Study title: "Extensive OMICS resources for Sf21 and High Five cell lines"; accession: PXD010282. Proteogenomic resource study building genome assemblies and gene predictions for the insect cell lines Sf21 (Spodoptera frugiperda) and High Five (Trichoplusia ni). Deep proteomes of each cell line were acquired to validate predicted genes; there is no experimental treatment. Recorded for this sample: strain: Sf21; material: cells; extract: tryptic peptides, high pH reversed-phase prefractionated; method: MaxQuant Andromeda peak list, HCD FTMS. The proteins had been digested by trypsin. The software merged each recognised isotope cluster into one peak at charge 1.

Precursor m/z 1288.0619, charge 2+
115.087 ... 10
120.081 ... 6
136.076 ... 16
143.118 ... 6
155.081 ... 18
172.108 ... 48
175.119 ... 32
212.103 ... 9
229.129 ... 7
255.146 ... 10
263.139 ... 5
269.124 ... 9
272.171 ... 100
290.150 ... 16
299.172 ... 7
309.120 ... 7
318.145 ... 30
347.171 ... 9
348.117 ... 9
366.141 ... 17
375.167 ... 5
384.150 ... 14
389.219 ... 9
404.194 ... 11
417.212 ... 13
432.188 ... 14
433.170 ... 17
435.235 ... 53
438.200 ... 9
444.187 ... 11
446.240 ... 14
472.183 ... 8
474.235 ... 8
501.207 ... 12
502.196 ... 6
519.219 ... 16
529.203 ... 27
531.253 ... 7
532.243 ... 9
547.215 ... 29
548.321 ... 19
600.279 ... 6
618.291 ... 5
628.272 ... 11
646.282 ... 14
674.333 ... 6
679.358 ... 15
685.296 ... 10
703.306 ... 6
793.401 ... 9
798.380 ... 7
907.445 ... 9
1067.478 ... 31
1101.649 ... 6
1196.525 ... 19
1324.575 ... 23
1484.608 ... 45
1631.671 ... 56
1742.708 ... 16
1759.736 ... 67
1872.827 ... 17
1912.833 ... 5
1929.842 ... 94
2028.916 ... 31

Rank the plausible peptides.
DGGPGYVGIQFC[Carbamidomethyl]QEC[Carbamidomethyl]NNMLYPR [high, 99%]

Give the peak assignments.
Imm-F 120.081; Imm-Y 136.076; int(GP) 155.081; y1 175.119; int(GGP) 212.103; y2-NH3 255.146; int(YV) 263.139; int(GGPG) 269.124; y2 272.171; int(GIQ) 299.172; b4-H2O 309.120; int(PGY) 318.145; b5-H2O 366.141; int(GPGY) 375.167; b5 384.150; int(IQF) 389.219; int(PGYV) 417.212; y3 435.235; int(GIQF) 446.240; int(PGYVG) 474.235; a6 519.219; b6-H2O 529.203; b6 547.215; y4 548.321; a7 618.291; b7-H2O 628.272; b7 646.282; y5 679.358; b8-H2O 685.296; b8 703.306; y6 793.401; b9-H2O 798.380; y7 907.445; y8 1067.478; y9 1196.525; y10 1324.575; y11 1484.608; y12 1631.671; y13-NH3 1742.708; y13 1759.736; y14 1872.827; y15-NH3 1912.833; y15 1929.842; y16 2028.916

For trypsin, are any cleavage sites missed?
No, none.

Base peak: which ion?
m/z 272.171 is identified as y2, representing the last 2 residues (PR), charge 1+.